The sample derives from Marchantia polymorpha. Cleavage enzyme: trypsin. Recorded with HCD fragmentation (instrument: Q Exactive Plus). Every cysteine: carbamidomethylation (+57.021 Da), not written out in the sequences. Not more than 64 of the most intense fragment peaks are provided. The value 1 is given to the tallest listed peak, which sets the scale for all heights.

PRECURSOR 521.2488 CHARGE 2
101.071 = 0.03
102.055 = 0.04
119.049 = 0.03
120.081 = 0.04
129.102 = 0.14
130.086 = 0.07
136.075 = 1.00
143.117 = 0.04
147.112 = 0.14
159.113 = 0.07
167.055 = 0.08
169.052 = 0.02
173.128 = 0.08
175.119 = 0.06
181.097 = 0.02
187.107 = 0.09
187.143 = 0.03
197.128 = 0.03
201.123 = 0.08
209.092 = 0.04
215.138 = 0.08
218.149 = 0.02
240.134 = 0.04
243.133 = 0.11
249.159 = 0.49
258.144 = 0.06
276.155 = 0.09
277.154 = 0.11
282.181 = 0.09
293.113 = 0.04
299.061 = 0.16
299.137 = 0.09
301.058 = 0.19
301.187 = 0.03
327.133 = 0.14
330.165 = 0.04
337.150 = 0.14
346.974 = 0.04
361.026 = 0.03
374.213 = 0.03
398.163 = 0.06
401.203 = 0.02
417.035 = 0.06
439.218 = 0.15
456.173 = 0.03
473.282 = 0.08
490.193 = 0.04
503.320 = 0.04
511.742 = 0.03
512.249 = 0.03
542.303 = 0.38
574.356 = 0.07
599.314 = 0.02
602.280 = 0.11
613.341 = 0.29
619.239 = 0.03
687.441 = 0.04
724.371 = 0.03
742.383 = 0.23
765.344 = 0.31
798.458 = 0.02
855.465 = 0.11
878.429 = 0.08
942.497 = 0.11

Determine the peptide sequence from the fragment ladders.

The precursor, m/z 521.2488 with charge state 2+, has neutral mass 1040.483 Da.

y series, read from the C-terminus, starting from water plus a proton (19.018):
y1 147.112: +128.094 = K
y2 276.155: +129.043 = E
y3 439.218: +163.063 = Y
y4 602.280: +163.062 = Y
y5 765.344: +163.064 = Y
y6 878.429: +113.085 = L/I
Remainder from the last y ion to MH+: 163.06 = Y

Calculated mass 1040.485 Da; matched peptide YLYYYEK. Caveat: nothing in these steps tells L from I.

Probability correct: 99%
Fragment assignments:
ion	m/z
immonium E	102.055
y1-H2O	129.102
y1-NH3	130.086
immonium Y	136.075
y1	147.112
a2	249.159
y2-H2O	258.144
y2	276.155
b2	277.154
YE internal	293.113
YY-CO internal	299.137
YY internal	327.133
y3	439.218
YYE internal	456.173
YYY internal	490.193
precursor-H2O^2	512.249
y4	602.280
YYYE internal	619.239
y5	765.344
y6	878.429